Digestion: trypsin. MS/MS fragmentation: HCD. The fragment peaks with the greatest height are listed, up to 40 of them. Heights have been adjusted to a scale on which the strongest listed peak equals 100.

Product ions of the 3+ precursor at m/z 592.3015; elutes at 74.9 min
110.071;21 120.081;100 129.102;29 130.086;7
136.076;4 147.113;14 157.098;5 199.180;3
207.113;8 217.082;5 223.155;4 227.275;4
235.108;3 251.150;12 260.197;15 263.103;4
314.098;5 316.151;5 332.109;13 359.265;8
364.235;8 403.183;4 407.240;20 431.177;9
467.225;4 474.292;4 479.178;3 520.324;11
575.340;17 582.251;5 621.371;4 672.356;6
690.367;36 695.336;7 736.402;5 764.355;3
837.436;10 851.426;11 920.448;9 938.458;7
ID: (+43.01)-IIHLTDDSFDTDVLK
Match confidence: probable
Close rivals: -
Modifications: carbamylation on the N-terminus | Chemical formula: C78H123N19O28 | Monoisotopic mass: 1773.8785 Da | Mass error: +2.4 ppm | Matched intensity: 94% | Order not fixed by the main ion series: I2-H3
Marked peaks: 147.113 -> y1 +K; 260.197 -> y2 +L; 359.265 -> y3 +V; 474.292 -> y4 +D; 575.340 -> y5 +T; 690.367 -> y6 +D; 837.436 -> y7 +F; 157.098 -> b1 +(+43.01)-I; 407.240 -> b3 +IH; 520.324 -> b4 +L; 621.371 -> b5 +T; 736.402 -> b6 +D; 851.426 -> b7 +D; 938.458 -> b8 +S; 130.086 -> y1-NH3; 672.356 -> y6-H2O; 920.448 -> b8-H2O; 129.102 -> a1; 207.113 -> internal SF-CO; 217.082 -> internal TD; 223.155 -> internal IH-CO; 235.108 -> internal SF; 251.150 -> internal IH; 263.103 -> internal FD; 314.098 -> internal TDD-H2O; 316.151 -> internal TDV; 332.109 -> internal TDD; 364.235 -> internal IHL; 431.177 -> internal DTDV; 467.225 -> internal HLTD; 479.178 -> internal FDTD; 110.071 -> imm. H; 120.081 -> imm. F